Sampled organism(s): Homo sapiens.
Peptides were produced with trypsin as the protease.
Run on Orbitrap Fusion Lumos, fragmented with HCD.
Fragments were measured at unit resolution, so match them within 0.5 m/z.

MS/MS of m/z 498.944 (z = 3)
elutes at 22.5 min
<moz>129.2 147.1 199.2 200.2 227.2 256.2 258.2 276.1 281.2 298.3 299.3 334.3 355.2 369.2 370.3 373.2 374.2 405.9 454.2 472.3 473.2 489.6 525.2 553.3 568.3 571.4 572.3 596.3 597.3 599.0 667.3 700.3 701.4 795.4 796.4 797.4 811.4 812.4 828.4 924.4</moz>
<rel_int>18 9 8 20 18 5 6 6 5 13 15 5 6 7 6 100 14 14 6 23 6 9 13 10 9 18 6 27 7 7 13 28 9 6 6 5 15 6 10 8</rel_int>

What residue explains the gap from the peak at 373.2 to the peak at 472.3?
Gap of 99.1 observed, consistent with residue mass 99.1 for valine (V).

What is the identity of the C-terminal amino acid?
Lysine, symbol K.

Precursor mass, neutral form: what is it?
Using (m/z − 1.00728) × 3, the mass is 1493.810 Da.

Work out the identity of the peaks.
147.1 is y1+ +K; 276.1 is y2+ +E; 373.2 is y3+ +P; 472.3 is y4+ +V; 571.4 is y5+ +V; 700.3 is y6+ +E; 828.4 is y7+ +Q; 599.0 is y11++; 200.2 is b2+ +AK; 299.3 is b3+ +V; 525.2 is b5+ +PE; 596.3 is b6+ +A; 667.3 is b7+ +A; 334.3 is b7++; 795.4 is b8+ +Q; 924.4 is b9+ +E; 129.2 is y1-H2O+; 258.2 is y2-H2O+; 355.2 is y3-H2O+; 811.4 is y7-NH3+; 405.9 is y7-H2O++; 281.2 is b3-H2O+; 568.3 is a6+; 374.2 is y3+ 13C; 473.2 is y4+ 13C; 572.3 is y5+ 13C; 597.3 is b6+ 13C; 701.4 is y6+ 13C; 812.4 is y7-NH3+ 13C

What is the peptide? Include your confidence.
1. AKVPEAAQEVVPEK, 99%

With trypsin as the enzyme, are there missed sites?
Yes; the enzyme missed 1, after K2.